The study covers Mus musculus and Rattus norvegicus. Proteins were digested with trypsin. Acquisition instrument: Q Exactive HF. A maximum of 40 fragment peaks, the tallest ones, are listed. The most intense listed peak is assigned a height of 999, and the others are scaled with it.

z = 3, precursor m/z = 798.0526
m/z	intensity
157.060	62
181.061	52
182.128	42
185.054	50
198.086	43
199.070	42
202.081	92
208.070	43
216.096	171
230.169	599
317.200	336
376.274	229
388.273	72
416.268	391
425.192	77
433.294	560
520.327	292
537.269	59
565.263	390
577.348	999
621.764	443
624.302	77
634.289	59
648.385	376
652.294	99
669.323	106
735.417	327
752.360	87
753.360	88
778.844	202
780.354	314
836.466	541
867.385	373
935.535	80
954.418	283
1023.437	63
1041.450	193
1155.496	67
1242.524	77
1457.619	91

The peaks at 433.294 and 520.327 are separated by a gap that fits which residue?
Spacing 87.033 -> serine (S), residue mass 87.032.

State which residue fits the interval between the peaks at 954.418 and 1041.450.
The two peaks differ by 87.032; this matches serine (S), residue mass 87.032.

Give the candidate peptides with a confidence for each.
1. (tmt)-SVC(mmts)SQSSSNSSQVTSAGSGK(tmt) - 0.99

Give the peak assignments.
y1 at 376.274, y2 at 433.294, y3 at 520.327, y4 at 577.348, y5 at 648.385, y6 at 735.417, y7 at 836.466, y8 at 935.535, b1 at 317.200, b2 at 416.268, b3 at 565.263, b4 at 652.294, b5 at 780.354, b6 at 867.385, b7 at 954.418, b8 at 1041.450, b9 at 1155.496, b10 at 1242.524, b12 at 1457.619, b4-H2O at 634.289, b8-H2O at 1023.437, a2 at 388.273, a3 at 537.269, a4 at 624.302, a5 at 752.360, internal SQ-H2O at 198.086, internal SN at 202.081, internal SQ at 216.096, intact tag at 230.169

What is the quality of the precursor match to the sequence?
Theory gives m/z 798.0543; the error is then -2.2 ppm.

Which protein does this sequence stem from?
CDKN2A-interacting protein (Cdkn2aip, Q5U2X0, Rattus norvegicus), residues 203 to 222.